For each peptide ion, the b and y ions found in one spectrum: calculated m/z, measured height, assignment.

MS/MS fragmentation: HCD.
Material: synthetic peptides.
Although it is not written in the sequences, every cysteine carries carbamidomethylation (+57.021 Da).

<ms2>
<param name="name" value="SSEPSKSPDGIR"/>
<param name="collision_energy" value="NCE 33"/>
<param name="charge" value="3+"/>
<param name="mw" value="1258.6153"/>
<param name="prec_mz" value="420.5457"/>
<MZ>644.34 557.30 345.22 478.76 859.46 175.07 772.43 460.25 175.12 430.24 279.16 386.72 956.52 322.67 586.80 703.33 288.20 543.28 304.11 401.17 488.20</MZ>
<relInt>100.0 95.0 80.9 73.7 45.7 28.2 28.1 21.4 21.1 19.9 15.2 13.7 4.5 3.9 2.8 2.6 2.0 1.8 1.8 1.1 0.8</relInt>
<annotation>"y6" "y5" "y3" "y9++" "y8" "b2" "y7" "y4" "y1" "y8++" "y5++" "y7++" "y9" "y6++" "y11++" "b7" "y2" "y10++" "b3" "b4" "b5"</annotation>
</ms2>

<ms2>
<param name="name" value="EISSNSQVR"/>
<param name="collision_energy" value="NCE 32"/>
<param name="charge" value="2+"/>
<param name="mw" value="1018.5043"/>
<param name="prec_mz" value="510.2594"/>
<MZ>777.38 603.32 489.28 690.35 175.12 274.19 243.13 402.25 890.47</MZ>
<relInt>100.0 24.5 24.2 23.0 12.9 7.1 6.1 5.1 1.8</relInt>
<annotation>"y7" "y5" "y4" "y6" "y1" "y2" "b2" "y3" "y8"</annotation>
</ms2>

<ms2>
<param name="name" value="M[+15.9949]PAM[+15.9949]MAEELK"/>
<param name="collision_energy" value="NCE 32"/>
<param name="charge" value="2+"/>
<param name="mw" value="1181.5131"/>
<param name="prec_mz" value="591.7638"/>
<MZ>518.25 260.20 147.11 589.32 867.40 720.36 938.43 245.10 316.13 1035.48 923.33 463.17 794.29 665.25 594.21 434.20 469.72</MZ>
<relInt>100.0 97.8 86.9 78.3 75.3 68.9 55.3 53.0 44.5 37.1 13.9 12.0 11.0 9.4 7.8 6.7 4.3</relInt>
<annotation>"y9++" "y2" "y1" "y5" "y7" "y6" "y8" "b2" "b3" "y9" "b8" "b4" "b7" "b6" "b5" "y7++" "y8++"</annotation>
</ms2>

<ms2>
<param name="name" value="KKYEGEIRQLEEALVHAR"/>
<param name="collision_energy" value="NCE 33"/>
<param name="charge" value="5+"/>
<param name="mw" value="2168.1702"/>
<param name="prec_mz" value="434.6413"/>
<MZ>383.21 482.28 192.11 246.16 175.12 129.10 241.65 595.37 389.22 752.39 333.71 298.19 666.40 687.87 787.91 623.35 478.94 566.81 502.78 795.45 398.23 735.37 549.30 257.20 441.25 540.97 462.75 458.92 501.93 606.32 420.26 810.94 521.96 924.49 378.21 415.90 335.52 638.33 717.91 661.37 875.47 848.45</MZ>
<relInt>100.0 54.4 45.8 41.7 24.3 17.5 17.2 17.2 14.3 12.6 11.3 10.0 9.9 9.3 7.0 6.2 5.2 4.8 4.8 4.2 4.1 3.6 3.3 2.9 2.5 2.4 2.3 2.2 2.1 2.0 1.9 1.8 1.6 1.5 1.3 1.3 1.0 1.0 0.9 0.8 0.7 0.7</relInt>
<annotation>"y3" "y4" "y3++" "y2" "y1" "b2++" "y4++" "y5" "y10+++" "b12++" "y6++" "y5++" "y6" "b11++" "b13++" "b10++" "y12+++" "b9++" "b8++" "y7" "y7++" "b6" "b4" "b2" "y11+++" "y14+++" "y8++" "b11+++" "b12+++" "b5" "b3" "y14++" "y13+++" "y8" "b9+++" "b10+++" "b8+++" "y16+++" "y12++" "y11++" "y15++" "b7"</annotation>
</ms2>

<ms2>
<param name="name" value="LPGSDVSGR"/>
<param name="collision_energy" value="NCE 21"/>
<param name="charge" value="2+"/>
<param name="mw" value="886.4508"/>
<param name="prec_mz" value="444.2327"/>
<MZ>387.69 677.32 774.37 211.14 418.24 533.27 620.30 319.17 470.22 268.17 355.20 569.29 339.16 232.14 175.12</MZ>
<relInt>100.0 17.8 8.1 4.7 2.5 2.2 1.9 1.4 1.3 0.9 0.7 0.5 0.3 0.1 0.1</relInt>
<annotation>"y8++" "y7" "y8" "b2" "y4" "y5" "y6" "y3" "b5" "b3" "b4" "b6" "y7++" "y2" "y1"</annotation>
</ms2>

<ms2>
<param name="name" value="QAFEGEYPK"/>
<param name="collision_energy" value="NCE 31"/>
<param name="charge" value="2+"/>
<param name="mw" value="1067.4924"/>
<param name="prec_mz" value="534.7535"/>
<MZ>244.17 593.29 869.40 722.34 407.23 940.44 147.11 200.10 435.21 347.17 536.27 922.39</MZ>
<relInt>100.0 76.2 49.6 46.3 27.9 12.2 12.1 11.5 6.7 4.0 3.4 3.1</relInt>
<annotation>"y2" "y5" "y7" "y6" "y3" "y8" "y1" "b2" "y7++" "b3" "y4" "b8"</annotation>
</ms2>

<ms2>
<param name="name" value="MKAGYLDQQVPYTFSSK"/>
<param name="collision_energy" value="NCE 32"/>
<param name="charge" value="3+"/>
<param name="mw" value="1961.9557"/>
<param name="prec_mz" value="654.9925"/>
<MZ>829.41 415.21 664.35 1035.49 569.29 928.48 732.36 779.38 468.25 907.43 518.25 454.22 321.18 260.14 551.26 1134.56 147.11 331.18 234.14 464.74 1056.54 388.20 567.78</MZ>
<relInt>100.0 22.4 17.2 15.0 13.0 12.9 9.2 8.1 7.5 7.1 6.7 5.7 5.5 4.7 4.0 3.6 2.9 2.7 2.2 1.3 1.1 0.9 0.8</relInt>
<annotation>"y7" "y7++" "b6" "b9" "y5" "y8" "y6" "b7" "y4" "b8" "b9++" "b8++" "y3" "b2" "b5" "b10" "y1" "b3" "y2" "y8++" "y9" "b4" "b10++"</annotation>
</ms2>